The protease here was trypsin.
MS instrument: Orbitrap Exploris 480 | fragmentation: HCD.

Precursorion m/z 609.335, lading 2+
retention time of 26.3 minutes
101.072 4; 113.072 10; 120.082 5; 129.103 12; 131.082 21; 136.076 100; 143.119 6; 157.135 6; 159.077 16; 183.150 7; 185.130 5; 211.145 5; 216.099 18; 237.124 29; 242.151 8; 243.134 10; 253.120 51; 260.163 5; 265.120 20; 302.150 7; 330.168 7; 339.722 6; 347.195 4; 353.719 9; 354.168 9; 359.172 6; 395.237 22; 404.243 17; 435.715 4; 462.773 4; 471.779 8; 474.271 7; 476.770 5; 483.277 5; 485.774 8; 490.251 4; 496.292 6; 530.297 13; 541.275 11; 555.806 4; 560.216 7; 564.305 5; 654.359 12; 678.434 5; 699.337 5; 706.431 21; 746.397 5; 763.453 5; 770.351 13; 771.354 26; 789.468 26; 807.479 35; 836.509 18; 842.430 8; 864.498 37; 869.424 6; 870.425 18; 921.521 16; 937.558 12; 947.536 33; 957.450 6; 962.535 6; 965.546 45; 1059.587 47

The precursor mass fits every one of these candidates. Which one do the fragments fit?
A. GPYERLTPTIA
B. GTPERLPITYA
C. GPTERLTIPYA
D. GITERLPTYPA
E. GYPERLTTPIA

B
Count of matched b and y ions: 1 for A, 12 for B, 7 for C, 0 for D and 1 for E.

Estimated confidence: 99%
Marked peaks: 253.120 y2, 354.168 y3, 564.305 y5, 962.535 y8, 1059.587 y9, 530.297 y9^2+, 159.077 b2, 541.275 b5, 654.359 b6, 864.498 b8, 965.546 b9, 483.277 b9^2+, 947.536 b9-H2O, 474.271 b9-H2O^2+, 555.806 b10-H2O^2+, 131.082 a2, 183.150 LP-CO internal, 211.145 LP internal, 237.124 TY-CO internal, 265.120 TY internal, 496.292 PERL internal, 706.431 PERLPI internal, 136.076 imm Y